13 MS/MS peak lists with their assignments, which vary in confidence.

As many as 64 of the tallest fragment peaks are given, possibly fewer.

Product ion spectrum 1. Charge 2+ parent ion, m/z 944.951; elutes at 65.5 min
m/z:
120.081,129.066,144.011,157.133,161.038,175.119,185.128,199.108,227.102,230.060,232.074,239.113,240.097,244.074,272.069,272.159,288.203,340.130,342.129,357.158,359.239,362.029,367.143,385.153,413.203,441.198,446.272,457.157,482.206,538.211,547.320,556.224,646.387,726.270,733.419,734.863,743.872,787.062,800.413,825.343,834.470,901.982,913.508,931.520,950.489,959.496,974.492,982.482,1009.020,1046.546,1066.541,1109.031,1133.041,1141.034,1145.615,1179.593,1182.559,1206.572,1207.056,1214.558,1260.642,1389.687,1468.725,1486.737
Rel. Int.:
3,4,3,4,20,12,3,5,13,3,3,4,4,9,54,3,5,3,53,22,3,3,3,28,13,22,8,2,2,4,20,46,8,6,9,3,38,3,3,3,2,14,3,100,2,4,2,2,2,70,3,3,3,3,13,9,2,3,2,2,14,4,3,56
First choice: C[+57.0215]Q[+0.9840]LPEDVDPTSVTSALR, probability 95%
Theoretical neutral mass: 1887.8884 Da | Bonds covered: 15 of 16 | Residues whose order the peaks leave open: C1-Q2
Labelled peaks: 175.119 = y1; 288.203 = y2; 359.239 = y3; 446.272 = y4; 547.320 = y5; 646.387 = y6; 733.419 = y7; 834.470 = y8; 931.520 = y9; 1046.546 = y10; 1145.615 = y11; 1260.642 = y12; 1389.687 = y13; 1486.737 = y14; 743.872 = y14^2; 800.413 = y15^2; 913.508 = y9-18; 1468.725 = y14-18; 734.863 = y14-18^2; 272.069 = b2-18; 385.153 = b3-18; 482.206 = b4-18; 726.270 = b6-18; 825.343 = b7-18; 157.133 = internal AL-28; 185.128 = internal AL; 199.108 = internal PT; 227.102 = internal PE; 272.159 = internal SAL; 342.129 = internal PED; 413.203 = internal VDPT; 441.198 = internal PEDV; 556.224 = internal PEDVD

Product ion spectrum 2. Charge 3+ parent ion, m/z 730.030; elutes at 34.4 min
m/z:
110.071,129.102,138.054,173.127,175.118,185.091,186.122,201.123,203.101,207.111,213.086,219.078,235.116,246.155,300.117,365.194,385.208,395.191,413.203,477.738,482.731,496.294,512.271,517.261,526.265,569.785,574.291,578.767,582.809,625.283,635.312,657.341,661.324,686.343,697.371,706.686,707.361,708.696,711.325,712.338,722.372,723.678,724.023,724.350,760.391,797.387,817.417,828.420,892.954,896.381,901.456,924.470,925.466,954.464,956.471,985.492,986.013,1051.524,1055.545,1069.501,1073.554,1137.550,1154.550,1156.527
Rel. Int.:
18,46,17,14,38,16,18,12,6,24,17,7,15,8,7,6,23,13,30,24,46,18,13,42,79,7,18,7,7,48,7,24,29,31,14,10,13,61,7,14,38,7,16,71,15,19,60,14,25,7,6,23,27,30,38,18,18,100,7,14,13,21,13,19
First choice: AM[+15.9949]GKEDFTKIPHGVSGVQDR, probability 99%
Theoretical neutral mass: 2187.0743 Da | Bonds covered: 13 of 19 | Residues whose order the peaks leave open: A1-M2, G3-K4, D6-F7, G16-D19
Labelled peaks: 175.118 = y1; 574.291 = y5; 661.324 = y6; 760.391 = y7; 817.417 = y8; 954.464 = y9; 477.738 = y9^2; 1051.524 = y10; 526.265 = y10^2; 582.809 = y11^2; 697.371 = y13^2; 828.420 = y15^2; 892.954 = y16^2; 985.492 = y18^2; 657.341 = y18^3; 219.078 = b2; 896.381 = b8; 1137.550 = b10; 686.343 = b12^2; 517.261 = y10-18^2; 1073.554 = b10-64; 708.696 = p-64^3; 724.023 = p-18^3; 724.350 = p-17^3; 186.122 = internal GK; 235.116 = internal PH; 110.071 = immonium H

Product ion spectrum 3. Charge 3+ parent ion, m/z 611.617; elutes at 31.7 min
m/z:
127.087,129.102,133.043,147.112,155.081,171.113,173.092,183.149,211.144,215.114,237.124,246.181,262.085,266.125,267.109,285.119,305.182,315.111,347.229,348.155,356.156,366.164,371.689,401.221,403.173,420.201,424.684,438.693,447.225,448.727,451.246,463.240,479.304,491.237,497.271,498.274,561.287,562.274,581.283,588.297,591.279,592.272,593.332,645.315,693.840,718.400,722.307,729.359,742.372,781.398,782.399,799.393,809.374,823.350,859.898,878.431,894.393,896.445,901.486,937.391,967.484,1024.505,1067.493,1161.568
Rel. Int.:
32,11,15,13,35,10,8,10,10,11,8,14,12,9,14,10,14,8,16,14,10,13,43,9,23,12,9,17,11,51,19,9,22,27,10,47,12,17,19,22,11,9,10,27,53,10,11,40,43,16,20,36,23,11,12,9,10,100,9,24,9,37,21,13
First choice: [+43.0058]-ATC[+57.0215]APQHGAPGPGPADASK, probability 99%
Theoretical neutral mass: 1831.8271 Da | Bonds covered: 14 of 18 | Residues whose order the peaks leave open: P5-Q6, P14-D16, A17-S18
Labelled peaks: 147.112 = y1; 305.182 = y3; 588.297 = y6; 645.315 = y7; 742.372 = y8; 371.689 = y8^2; 799.393 = y9; 896.445 = y10; 448.727 = y10^2; 967.484 = y11; 1024.505 = y12; 1161.568 = y13; 581.283 = y13^2; 693.840 = y15^2; 729.359 = y16^2; 809.374 = y17^2; 859.898 = y18^2; 937.391 = b9; 129.102 = y1-18; 237.124 = y5-18^2; 878.431 = y10-18; 127.087 = internal PG-28; 155.081 = internal PG; 262.085 = internal TC[+57.0215]; 266.125 = internal QH; 420.201 = internal PQHG; 491.237 = internal PQHGA; 133.043 = immonium C(cam)

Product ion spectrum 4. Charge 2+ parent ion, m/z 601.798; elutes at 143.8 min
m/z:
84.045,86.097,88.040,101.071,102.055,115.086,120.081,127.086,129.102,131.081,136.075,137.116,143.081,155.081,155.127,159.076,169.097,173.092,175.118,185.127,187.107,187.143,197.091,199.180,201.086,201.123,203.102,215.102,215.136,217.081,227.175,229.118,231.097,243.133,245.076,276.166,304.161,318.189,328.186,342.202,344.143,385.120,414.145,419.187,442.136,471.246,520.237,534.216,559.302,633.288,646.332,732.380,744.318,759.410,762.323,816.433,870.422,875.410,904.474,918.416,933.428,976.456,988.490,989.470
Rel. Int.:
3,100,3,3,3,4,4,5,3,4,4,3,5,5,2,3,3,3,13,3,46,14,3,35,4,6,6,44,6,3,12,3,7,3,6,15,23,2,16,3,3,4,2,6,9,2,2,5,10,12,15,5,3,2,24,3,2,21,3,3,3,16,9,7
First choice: DVLLQ[+0.9840]VDDER, probability 99%
Theoretical neutral mass: 1201.5826 Da | Bonds covered: 8 of 9 | Residues whose order the peaks leave open: D1-V2
Labelled peaks: 175.118 = y1; 304.161 = y2; 419.187 = y3; 534.216 = y4; 633.288 = y5; 762.323 = y6; 875.410 = y7; 988.490 = y8; 215.102 = b2; 328.186 = b3; 744.318 = y6-18; 197.091 = b2-18; 88.040 = a1; 187.107 = a2; 199.180 = internal LL-28; 201.123 = internal Q[+0.9840]V-28; 217.081 = internal DE-28; 227.175 = internal LL; 229.118 = internal Q[+0.9840]V; 243.133 = internal LQ[+0.9840]; 245.076 = internal DE; 342.202 = internal LQ[+0.9840]V; 344.143 = internal Q[+0.9840]VD; 84.045 = immonium E-18; 86.097 = immonium L/I; 102.055 = immonium E

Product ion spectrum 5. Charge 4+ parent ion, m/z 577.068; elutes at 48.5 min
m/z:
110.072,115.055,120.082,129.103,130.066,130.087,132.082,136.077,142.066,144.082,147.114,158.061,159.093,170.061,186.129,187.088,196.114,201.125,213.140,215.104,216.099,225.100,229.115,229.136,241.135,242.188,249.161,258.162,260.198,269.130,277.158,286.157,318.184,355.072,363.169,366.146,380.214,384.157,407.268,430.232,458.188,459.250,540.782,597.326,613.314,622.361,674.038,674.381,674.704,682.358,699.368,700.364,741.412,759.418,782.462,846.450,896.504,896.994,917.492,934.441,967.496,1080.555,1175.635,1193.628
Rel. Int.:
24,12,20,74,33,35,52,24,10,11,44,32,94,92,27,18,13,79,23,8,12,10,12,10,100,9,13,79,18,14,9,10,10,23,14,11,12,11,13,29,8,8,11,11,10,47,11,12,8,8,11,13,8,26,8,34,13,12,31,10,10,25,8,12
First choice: WVDINDKLKLYASHSQFIK, probability 99%
Theoretical neutral mass: 2304.2267 Da | Bonds covered: 11 of 18 | Residues whose order the peaks leave open: W1-V2, D3-I4, N5-K9, S15-Q16
Labelled peaks: 147.114 = y1; 260.198 = y2; 407.268 = y3; 622.361 = y5; 759.418 = y6; 380.214 = y6^2; 846.450 = y7; 917.492 = y8; 459.250 = y8^2; 1080.555 = y9; 540.782 = y9^2; 1193.628 = y10; 597.326 = y10^2; 896.504 = y15^2; 674.038 = y17^3; 286.157 = b2; 129.103 = y1-18; 130.087 = y1-17; 242.188 = y2-18; 741.412 = y6-18; 1175.635 = y10-18; 967.496 = b8-17; 258.162 = a2; 215.104 = internal VD; 216.099 = internal SQ; 225.100 = internal SH; 249.161 = internal LY-28; 277.158 = internal LY; 363.169 = internal SQF; 458.188 = internal DIND; 110.072 = immonium H; 120.082 = immonium F; 136.077 = immonium Y; 159.093 = immonium W

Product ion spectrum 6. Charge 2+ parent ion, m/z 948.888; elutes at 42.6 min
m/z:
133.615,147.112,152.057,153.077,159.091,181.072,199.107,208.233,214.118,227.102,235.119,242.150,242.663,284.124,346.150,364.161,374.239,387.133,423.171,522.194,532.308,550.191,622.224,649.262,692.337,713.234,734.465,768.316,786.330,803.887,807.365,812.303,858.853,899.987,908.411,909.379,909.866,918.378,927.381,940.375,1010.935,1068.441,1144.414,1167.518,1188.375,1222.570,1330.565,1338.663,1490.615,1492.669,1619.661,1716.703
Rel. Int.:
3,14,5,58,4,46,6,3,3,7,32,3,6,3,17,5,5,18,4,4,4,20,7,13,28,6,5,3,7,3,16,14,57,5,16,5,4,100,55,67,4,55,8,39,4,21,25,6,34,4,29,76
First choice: [+43.0058]-HPEC[+57.0215]YVC[+57.0215]TDC[+57.0215]GTNLK, probability 99%
Theoretical neutral mass: 1895.7601 Da | Bonds covered: 12 of 14 | Residues whose order the peaks leave open: G11-T12, N13-L14
Labelled peaks: 147.112 = y1; 374.239 = y3; 532.308 = y5; 692.337 = y6; 807.365 = y7; 908.411 = y8; 1068.441 = y9; 1167.518 = y10; 1330.565 = y11; 1490.615 = y12; 1619.661 = y13; 1716.703 = y14; 858.853 = y14^2; 181.072 = b1; 153.077 = a1; 940.375 = p-17^2; 199.107 = internal PE-28; 227.102 = internal PE; 387.133 = internal PEC[+57.0215]; 423.171 = internal C[+57.0215]YV; 649.262 = internal PEC[+57.0215]YV

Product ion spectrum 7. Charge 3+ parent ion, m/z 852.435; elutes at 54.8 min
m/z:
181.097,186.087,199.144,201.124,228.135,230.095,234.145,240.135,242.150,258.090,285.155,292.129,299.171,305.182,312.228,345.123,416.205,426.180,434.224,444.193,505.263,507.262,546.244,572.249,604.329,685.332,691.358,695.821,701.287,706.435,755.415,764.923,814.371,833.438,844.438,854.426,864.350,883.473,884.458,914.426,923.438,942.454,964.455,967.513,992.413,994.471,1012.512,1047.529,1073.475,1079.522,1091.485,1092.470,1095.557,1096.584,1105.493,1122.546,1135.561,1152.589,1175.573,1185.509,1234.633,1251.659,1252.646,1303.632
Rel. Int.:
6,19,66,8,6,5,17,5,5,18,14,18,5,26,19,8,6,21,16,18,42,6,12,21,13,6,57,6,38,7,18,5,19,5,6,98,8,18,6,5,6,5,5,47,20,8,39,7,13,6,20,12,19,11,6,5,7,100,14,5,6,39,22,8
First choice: VVLPC[+57.0215]SVQEYQVGQLYSVAEASK via the M+1 peak, probability 90%
Theoretical neutral mass: 2553.2785 Da | Bonds covered: 17 of 22 | Residues whose order the peaks leave open: P4-V7, S22-K23
Labelled peaks: 234.145 = y2; 305.182 = y3; 434.224 = y4; 505.263 = y5; 604.329 = y6; 691.358 = y7; 854.426 = y8; 967.513 = y9; 1095.557 = y10; 1152.589 = y11; 1251.659 = y12; 199.144 = b2; 312.228 = b3; 755.415 = b7; 883.473 = b8; 1012.512 = b9; 1175.573 = b10; 1303.632 = b11; 1135.561 = y11-17; 1234.633 = y12-17; 186.087 = internal GQ; 228.135 = internal VQ; 230.095 = internal PC[+57.0215]-28; 242.150 = internal QL; 258.090 = internal PC[+57.0215]; 285.155 = internal QVG; 292.129 = internal YQ; 299.171 = internal GQL; 345.123 = internal PC[+57.0215]S; 444.193 = internal PC[+57.0215]SV; 572.249 = internal PC[+57.0215]SVQ; 701.287 = internal PC[+57.0215]SVQE

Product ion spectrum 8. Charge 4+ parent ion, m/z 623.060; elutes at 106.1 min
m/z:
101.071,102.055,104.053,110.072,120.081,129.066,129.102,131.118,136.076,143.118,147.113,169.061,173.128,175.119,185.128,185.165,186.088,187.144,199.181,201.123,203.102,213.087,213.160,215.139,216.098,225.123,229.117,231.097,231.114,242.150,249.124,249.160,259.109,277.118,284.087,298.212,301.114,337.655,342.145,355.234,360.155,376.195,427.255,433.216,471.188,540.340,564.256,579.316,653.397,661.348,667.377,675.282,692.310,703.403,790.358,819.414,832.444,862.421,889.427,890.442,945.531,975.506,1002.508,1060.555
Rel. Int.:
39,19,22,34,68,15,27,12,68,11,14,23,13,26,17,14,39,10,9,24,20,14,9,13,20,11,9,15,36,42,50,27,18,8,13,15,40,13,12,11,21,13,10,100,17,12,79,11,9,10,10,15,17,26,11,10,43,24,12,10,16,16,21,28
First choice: EFTESQLQEGKHVIGLQMGSNR via the M+1 peak, probability 65%; else EFTESQ[+0.9840]LQEGKHVIGLQMGSNR, probability 15%; else EFTESQLQ[+0.9840]EGKHVIGLQMGSNR, probability 15%
Labelled peaks, taking the likeliest candidate: 175.119 = y1; 376.195 = y3; 433.216 = y4; 564.256 = y5; 692.310 = y6; 862.421 = y8; 975.506 = y9; 661.348 = y18^3; 277.118 = b2; 675.282 = y6-17; 337.655 = y6-18^2; 259.109 = b2-18; 360.155 = b3-18; 890.442 = b16-17^2; 102.055 = a1; 249.124 = a2; 101.071 = immonium Q; 104.053 = immonium M; 110.072 = immonium H; 120.081 = immonium F

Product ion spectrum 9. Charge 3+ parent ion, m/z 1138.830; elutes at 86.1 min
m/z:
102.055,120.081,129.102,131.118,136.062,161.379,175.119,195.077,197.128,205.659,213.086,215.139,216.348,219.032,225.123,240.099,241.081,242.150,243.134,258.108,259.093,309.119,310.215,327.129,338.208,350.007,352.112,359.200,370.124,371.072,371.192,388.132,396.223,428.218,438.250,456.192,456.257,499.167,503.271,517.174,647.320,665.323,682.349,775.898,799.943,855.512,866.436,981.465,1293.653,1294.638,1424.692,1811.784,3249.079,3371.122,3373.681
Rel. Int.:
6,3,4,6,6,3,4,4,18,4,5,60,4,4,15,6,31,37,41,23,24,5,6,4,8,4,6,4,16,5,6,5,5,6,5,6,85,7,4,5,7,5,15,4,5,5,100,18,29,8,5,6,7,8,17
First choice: ELLQESQEEEEEEEEEMPSKDPSPEPPSR via the M+1 peak, probability 90%
Theoretical neutral mass: 3412.4624 Da | Bonds covered: 10 of 28 | Residues whose order the peaks leave open: E1-L2, L3-E13, P18-K20, P22-S23, P24-E25, P27-S28
Labelled peaks: 175.119 = y1; 359.200 = y3; 456.257 = y4; 682.349 = y6; 866.436 = y8; 981.465 = y9; 1293.653 = y12; 647.320 = y12^2; 1424.692 = y13; 1811.784 = y16; 243.134 = b2; 438.250 = y4-18; 665.323 = y6-17; 225.123 = b2-18; 338.208 = b3-18; 102.055 = a1; 215.139 = a2; 213.086 = internal DP; 240.099 = internal QE-18; 241.081 = internal EE-18; 242.150 = internal LQ; 258.108 = internal QE; 259.093 = internal EE; 370.124 = internal EEE-18; 371.192 = internal LQE; 388.132 = internal EEE; 517.174 = internal EEEE

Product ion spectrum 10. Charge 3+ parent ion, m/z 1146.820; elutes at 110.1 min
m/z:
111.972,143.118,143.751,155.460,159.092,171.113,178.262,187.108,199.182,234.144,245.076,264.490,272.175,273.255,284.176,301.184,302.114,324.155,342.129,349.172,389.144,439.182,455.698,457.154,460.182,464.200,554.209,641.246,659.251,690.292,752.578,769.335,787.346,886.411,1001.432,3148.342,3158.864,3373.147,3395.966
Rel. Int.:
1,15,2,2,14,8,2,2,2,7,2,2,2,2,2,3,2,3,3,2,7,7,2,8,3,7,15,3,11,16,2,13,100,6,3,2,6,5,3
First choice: AVSDWIDEQEKGSSEQAESDNMDVPPEDDSK via the M+1 peak, probability 85%; else something unlisted, probability 15%
Theoretical neutral mass: 3436.4372 Da | Bonds covered: 8 of 30 | Residues whose order the peaks leave open: A1-V2, S3-M22, P26-E27, S30-K31
Labelled peaks: 234.144 = y2; 349.172 = y3; 464.200 = y4; 690.292 = y6; 787.346 = y7; 886.411 = y8; 1001.432 = y9; 171.113 = b2; 769.335 = y7-18; 143.118 = a2; 187.108 = internal VS; 245.076 = internal DE; 302.114 = internal DW; 324.155 = internal PPE; 342.129 = internal PED; 389.144 = internal SDW; 439.182 = internal PPED; 457.154 = internal PEDD; 460.182 = internal NMDV; 554.209 = internal PPEDD; 159.092 = immonium W

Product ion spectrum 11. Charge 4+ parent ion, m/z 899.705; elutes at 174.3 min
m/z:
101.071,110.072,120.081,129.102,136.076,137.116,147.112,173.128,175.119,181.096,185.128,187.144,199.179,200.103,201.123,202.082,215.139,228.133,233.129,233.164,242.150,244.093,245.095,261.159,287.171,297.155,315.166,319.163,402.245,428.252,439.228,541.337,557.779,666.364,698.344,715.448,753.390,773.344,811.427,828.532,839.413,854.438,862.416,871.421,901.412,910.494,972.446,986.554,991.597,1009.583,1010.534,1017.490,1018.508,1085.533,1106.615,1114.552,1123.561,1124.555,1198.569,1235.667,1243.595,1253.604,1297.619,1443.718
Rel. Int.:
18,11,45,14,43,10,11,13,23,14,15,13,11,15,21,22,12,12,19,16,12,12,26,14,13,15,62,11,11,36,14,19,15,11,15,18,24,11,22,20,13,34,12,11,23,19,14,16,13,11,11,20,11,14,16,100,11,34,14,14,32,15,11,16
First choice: NSLLIAPM[+15.9949]PTASTAQILGNNESIEPYTSNIYTR, probability 90%
Theoretical neutral mass: 3594.7876 Da | Bonds covered: 13 of 32 | Residues whose order the peaks leave open: N1-S2, A6-E21, S22-I23, N29-I30, Y31-T32
Labelled peaks: 175.119 = y1; 439.228 = y3; 666.364 = y5; 753.390 = y6; 854.438 = y7; 1017.490 = y8; 1114.552 = y9; 557.779 = y9^2; 1243.595 = y10; 1443.718 = y12; 202.082 = b2; 315.166 = b3; 428.252 = b4; 541.337 = b5; 297.155 = b3-18; 287.171 = a3; 173.128 = internal SL-28; 185.128 = internal IA; 200.103 = internal AQ; 201.123 = internal SL; 228.133 = internal NI; 242.150 = internal QI; 244.093 = internal NE; 245.095 = internal PM[+15.9949]; 101.071 = immonium Q; 136.076 = immonium Y

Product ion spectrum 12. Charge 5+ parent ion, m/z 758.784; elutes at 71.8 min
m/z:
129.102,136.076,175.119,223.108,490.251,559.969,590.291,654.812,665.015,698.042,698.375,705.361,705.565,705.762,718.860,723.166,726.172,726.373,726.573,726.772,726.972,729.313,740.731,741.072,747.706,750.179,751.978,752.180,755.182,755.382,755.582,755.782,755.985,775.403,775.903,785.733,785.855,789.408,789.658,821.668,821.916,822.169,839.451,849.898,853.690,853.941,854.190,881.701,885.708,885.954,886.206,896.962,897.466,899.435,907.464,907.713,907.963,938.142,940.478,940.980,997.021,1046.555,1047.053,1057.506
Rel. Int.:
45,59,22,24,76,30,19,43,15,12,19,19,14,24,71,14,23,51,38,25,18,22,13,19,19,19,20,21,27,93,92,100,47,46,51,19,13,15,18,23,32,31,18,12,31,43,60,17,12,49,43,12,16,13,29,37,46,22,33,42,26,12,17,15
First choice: YSQKEDRYEEEIKVLSDKLKEAETRAEFAER, probability 90%
Theoretical neutral mass: 3788.8857 Da | Bonds covered: 14 of 30 | Residues whose order the peaks leave open: S2-E11, A22-E23, T24-E30
Labelled peaks: 175.119 = y1; 490.251 = y8^2; 590.291 = y10^2; 654.812 = y11^2; 718.860 = y12^2; 775.403 = y13^2; 839.451 = y14^2; 559.969 = y14^3; 896.962 = y15^2; 940.478 = y16^2; 997.021 = y17^2; 665.015 = y17^3; 1046.555 = y18^2; 698.042 = y18^3; 740.731 = y19^3; 726.172 = y30^5; 729.313 = b11^2; 785.855 = b12^2; 849.898 = b13^2; 899.435 = b14^2; 747.706 = b18^3; 223.108 = a2; 755.182 = p-18^5; 755.382 = p-17^5; 136.076 = immonium Y; 698.375 = y18^3 M+1; 726.373 = y30^5 M+1; 726.573 = y30^5 M+2; 726.772 = y30^5 M+3; 741.072 = y19^3 M+1; 755.582 = p-17^5 M+1; 755.782 = p-17^5 M+2; 755.985 = p-17^5 M+3; 775.903 = y13^2 M+1; 897.466 = y15^2 M+1; 940.980 = y16^2 M+1; 1047.053 = y18^2 M+1

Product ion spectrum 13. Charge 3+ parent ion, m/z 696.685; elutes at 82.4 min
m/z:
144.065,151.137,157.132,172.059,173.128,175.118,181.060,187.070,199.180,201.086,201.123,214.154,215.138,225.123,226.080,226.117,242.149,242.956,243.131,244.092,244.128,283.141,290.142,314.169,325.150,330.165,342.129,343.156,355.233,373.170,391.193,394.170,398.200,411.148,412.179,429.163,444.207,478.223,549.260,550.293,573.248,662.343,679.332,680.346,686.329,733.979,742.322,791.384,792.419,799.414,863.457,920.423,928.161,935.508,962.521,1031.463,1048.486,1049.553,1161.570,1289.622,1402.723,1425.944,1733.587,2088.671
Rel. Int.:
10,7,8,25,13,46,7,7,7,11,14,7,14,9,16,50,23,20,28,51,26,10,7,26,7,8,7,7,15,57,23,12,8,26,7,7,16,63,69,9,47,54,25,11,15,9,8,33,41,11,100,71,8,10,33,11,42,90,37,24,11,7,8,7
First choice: [+43.0058]-SLEAEILQLQEELASSER, probability 99%
Theoretical neutral mass: 2087.0382 Da | Bonds covered: 15 of 17 | Residues whose order the peaks leave open: S1-L2, S16-E17
Labelled peaks: 175.118 = y1; 391.193 = y3; 478.223 = y4; 549.260 = y5; 662.343 = y6; 791.384 = y7; 920.423 = y8; 1048.486 = y9; 1161.570 = y10; 1289.622 = y11; 1402.723 = y12; 244.128 = b2; 373.170 = b3; 444.207 = b4; 573.248 = b5; 686.329 = b6; 799.414 = b7; 1031.463 = y9-17; 226.117 = b2-18; 201.086 = internal EA; 214.154 = internal LQ-28; 215.138 = internal LE-28; 225.123 = internal LE-18; 242.149 = internal LQ; 243.131 = internal LE; 314.169 = internal LEA; 355.233 = internal ILQ

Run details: The sample was sourced from Homo sapiens. Cleaved with trypsin. Fragmentation used: HCD.